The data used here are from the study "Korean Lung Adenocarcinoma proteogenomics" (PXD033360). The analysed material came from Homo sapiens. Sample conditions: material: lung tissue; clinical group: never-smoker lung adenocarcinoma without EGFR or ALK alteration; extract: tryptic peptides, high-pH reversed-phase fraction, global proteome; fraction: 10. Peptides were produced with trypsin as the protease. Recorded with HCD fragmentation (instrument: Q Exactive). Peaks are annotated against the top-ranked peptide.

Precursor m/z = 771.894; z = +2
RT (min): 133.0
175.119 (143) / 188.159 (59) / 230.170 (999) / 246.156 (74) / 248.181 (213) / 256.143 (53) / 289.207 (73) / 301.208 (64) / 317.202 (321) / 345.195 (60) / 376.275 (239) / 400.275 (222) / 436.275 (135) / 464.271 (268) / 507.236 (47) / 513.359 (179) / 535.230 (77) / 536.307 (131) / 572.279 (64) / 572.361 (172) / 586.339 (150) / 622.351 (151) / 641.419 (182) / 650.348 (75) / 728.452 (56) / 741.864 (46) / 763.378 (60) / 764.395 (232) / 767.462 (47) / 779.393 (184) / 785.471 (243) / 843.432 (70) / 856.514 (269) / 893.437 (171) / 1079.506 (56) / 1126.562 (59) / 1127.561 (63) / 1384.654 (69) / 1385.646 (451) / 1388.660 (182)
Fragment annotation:
230.170 → cleaved tag
289.207 → a1
317.202 → b1
376.275 → y1
436.275 → a2
464.271 → b2
536.307 → y2
622.351 → a3
650.348 → b3
763.378 → prec-NH3^2
764.395 → y4
779.393 → b4
893.437 → b5
1079.506 → y6
Ranking:
1. [+229.1629]-SFWENNC[+57.0215]K[+229.1629] (firm)
Monoisotopic mass: 1541.7702 Da | Share of listed intensity explained: 48% | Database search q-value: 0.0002 | Observed mass: 1541.773 Da | Residues the ladder does not order: none